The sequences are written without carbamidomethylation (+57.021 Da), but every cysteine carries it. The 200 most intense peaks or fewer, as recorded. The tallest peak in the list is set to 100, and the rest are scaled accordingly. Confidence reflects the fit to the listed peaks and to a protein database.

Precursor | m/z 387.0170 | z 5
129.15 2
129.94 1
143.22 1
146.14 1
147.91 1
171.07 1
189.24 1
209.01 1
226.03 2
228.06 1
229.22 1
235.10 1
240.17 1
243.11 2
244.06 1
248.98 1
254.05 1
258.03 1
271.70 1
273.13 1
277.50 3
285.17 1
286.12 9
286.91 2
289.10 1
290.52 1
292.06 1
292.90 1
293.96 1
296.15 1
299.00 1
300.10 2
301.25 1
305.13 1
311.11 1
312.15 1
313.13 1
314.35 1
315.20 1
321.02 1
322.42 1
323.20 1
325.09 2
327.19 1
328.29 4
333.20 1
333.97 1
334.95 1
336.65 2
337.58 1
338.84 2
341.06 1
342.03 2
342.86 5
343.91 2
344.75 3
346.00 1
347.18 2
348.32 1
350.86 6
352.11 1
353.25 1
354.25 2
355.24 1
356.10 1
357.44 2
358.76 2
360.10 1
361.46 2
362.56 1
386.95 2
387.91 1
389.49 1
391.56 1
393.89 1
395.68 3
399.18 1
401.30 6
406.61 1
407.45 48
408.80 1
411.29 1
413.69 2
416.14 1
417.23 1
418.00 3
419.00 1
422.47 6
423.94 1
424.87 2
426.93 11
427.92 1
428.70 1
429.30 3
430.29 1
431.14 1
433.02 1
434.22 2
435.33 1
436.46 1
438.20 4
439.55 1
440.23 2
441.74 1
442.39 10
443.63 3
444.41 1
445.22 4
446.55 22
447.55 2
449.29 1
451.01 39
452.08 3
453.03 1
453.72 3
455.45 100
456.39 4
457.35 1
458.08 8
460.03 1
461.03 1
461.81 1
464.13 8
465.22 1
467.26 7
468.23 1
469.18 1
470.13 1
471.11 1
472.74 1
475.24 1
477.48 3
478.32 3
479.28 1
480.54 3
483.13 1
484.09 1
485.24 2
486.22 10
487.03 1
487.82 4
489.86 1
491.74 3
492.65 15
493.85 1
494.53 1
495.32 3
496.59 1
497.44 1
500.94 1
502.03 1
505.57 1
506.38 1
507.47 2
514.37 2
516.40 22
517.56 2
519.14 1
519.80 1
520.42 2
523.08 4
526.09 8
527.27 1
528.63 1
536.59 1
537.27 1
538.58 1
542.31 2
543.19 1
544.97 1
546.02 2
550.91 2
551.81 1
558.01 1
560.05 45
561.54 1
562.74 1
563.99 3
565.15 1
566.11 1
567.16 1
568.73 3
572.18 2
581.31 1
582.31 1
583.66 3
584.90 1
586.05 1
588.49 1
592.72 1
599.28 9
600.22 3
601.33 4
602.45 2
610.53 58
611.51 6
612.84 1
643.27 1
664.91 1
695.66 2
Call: INKGEGITSGLRKVDKSE
Match confidence: confident, 99%
Modified residues: none
Formula: C81H143N25O29
Calculated mass: 1930.0484 Da
Precursor error: +0.1 ppm
Matched intensity: 31%
From protein: Adenylyl cyclase-associated protein (cap1, P36621)
Measured neutral mass: 1930.049 Da
Peak annotations:
407.45 b8++ or y11+++
451.01 b9++
516.40 y9++
560.05 y10++
599.28 b6
600.22 b6 isotope
610.53 y11++

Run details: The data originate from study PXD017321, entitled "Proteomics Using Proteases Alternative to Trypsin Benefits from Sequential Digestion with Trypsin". Taxonomy: Schizosaccharomyces pombe OY26. The peptide ions were fragmented by CID; the mass spectrometer was LTQ Orbitrap Elite. Fragment tolerance: 0.5 m/z.